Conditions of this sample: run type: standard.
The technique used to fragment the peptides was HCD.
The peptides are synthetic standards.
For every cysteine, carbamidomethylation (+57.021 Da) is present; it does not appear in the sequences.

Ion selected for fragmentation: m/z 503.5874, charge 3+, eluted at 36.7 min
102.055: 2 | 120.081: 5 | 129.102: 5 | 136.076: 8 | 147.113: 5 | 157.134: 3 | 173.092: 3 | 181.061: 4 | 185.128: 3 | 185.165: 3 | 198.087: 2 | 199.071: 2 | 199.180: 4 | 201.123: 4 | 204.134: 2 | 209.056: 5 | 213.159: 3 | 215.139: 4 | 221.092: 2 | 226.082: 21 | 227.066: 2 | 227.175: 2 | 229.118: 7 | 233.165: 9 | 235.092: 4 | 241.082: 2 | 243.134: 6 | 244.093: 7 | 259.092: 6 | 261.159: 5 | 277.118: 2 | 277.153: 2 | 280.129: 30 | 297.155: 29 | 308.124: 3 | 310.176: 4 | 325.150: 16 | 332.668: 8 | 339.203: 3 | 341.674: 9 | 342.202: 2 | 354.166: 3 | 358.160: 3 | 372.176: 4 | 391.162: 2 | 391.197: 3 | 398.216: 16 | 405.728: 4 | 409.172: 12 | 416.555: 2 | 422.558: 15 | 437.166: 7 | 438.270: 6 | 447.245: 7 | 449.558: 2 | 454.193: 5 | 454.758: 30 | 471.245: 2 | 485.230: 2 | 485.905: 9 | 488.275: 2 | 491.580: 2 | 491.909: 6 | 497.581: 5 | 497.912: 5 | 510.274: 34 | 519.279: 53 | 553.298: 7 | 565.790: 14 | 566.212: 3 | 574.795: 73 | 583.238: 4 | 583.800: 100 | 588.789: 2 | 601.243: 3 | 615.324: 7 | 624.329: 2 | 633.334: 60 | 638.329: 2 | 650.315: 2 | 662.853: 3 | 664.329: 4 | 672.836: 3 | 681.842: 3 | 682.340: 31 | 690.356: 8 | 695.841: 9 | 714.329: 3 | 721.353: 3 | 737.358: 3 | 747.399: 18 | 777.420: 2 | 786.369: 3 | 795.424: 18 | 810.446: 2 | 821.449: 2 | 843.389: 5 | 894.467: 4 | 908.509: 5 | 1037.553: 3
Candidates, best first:
1) ENVEELIEDKYK (confidence 99%)
Modified residues: none
Monoisotopic mass: 1507.7406 Da
Precursor error: -0.2 ppm
Cleavages seen: 11 of 11
Peaks accounted for: 147.113 [y1] | 310.176 [y2] | 438.270 [y3] | 553.298 [y4] | 277.153 [y4++] | 682.340 [y5] | 341.674 [y5++] | 795.424 [y6] | 398.216 [y6++] | 908.509 [y7] | 454.758 [y7++] | 1037.553 [y8] | 519.279 [y8++] | 583.800 [y9++] | 633.334 [y10++] | 422.558 [y10+++] | 690.356 [y11++] | 244.093 [b2] | 601.243 [b5] | 714.329 [b6] | 129.102 [y1-H2O] | 664.329 [y5-H2O] | 332.668 [y5-H2O++] | 777.420 [y6-H2O] | 510.274 [y8-H2O++] | 574.795 [y9-H2O++] | 624.329 [y10-H2O++] | 681.842 [y11-NH3++] | 226.082 [b2-H2O] | 227.066 [b2-NH3] | 325.150 [b3-H2O] | 454.193 [b4-H2O] | 583.238 [b5-H2O] | 102.055 [a1] | 497.581 [prec-H2O+++] | 497.912 [prec-NH3+++] | 199.180 [int(LI-CO)] | 201.123 [int(VE-CO)] | 215.139 [int(EL-CO)] | 227.175 [int(LI)] | 229.118 [int(VE)] | 241.082 [int(EE-H2O)] | 243.134 [int(EL)] | 259.092 [int(EE)] | 354.166 [int(EEL-H2O)] | 358.160 [int(VEE)] | 372.176 [int(EEL)] | 471.245 [int(VEEL)] | 136.076 [imm(Y)]